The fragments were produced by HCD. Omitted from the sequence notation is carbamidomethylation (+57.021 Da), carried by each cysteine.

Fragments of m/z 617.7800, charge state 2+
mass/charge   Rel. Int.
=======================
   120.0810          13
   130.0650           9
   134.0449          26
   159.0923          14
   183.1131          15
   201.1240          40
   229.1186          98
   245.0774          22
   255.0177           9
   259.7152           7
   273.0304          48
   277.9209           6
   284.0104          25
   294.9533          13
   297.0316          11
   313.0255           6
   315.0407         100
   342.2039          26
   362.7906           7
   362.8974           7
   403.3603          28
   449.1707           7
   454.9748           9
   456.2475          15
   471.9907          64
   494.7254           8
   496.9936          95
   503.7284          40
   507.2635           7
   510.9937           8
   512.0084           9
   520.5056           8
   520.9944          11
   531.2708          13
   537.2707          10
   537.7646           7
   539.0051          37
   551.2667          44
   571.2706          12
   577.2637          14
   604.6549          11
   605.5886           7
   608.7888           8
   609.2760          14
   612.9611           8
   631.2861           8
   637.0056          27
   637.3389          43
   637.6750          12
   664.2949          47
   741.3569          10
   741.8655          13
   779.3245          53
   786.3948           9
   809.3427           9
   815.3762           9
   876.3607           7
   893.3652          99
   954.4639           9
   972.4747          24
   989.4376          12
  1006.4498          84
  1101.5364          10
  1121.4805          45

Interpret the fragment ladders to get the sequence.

The precursor at m/z 617.7800 with charge 2+ has a neutral mass of 1233.545 Da.

The y series is read from the C-terminus and starts from water plus a proton (19.018):
y1 134.0449: +115.0271 = D
y3 449.1707: +315.1258 = possibly E + W
y4 577.2637: +128.0930 = K
y5 664.2949: +87.0312 = S
y6 779.3245: +115.0296 = D
y7 893.3652: +114.0407 = N
y8 1006.4498: +113.0846 = L/I
y9 1121.4805: +115.0307 = D
From: last y ion; to: whole peptide (MH+); difference: 113.07 = L/I

b series, N-terminal end first, starting from the mass of a proton (1.007):
b2 229.1186: +228.1113 = possibly D + L/I, or E + V, or M + P
b3 342.2039: +113.0853 = L/I
b4 456.2475: +114.0436 = N
b5 571.2706: +115.0231 = D
b7 786.3948: +215.1242 = possibly K + S
b8 972.4747: +186.0799 = W
b9 1101.5364: +129.0617 = E
Interval from the last b ion to the full peptide (MH+ less H2O): 115.01 = D

LDLNDSKWED is the matched peptide, and its calculated mass is 1233.551 Da. The masses do not tell L from I, so that choice is not read from the ladders.

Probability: 0.90
Explained peaks: 134.04: y1 | 159.09: immonium W | 201.12: a2 | 229.12: b2 | 245.08: y2-H2O | 342.20: b3 | 449.17: y3 | 456.25: b4 | 494.73: y8-H2O^2 | 503.73: y8^2 | 551.27: b9^2 | 571.27: b5 | 577.26: y4 | 608.79: parent-H2O^2 | 609.28: parent-NH3^2 | 664.29: y5 | 779.32: y6 | 786.39: b7 | 893.37: y7 | 954.46: b8-H2O | 972.47: b8 | 989.44: y8-NH3 | 1006.45: y8 | 1101.54: b9 | 1121.48: y9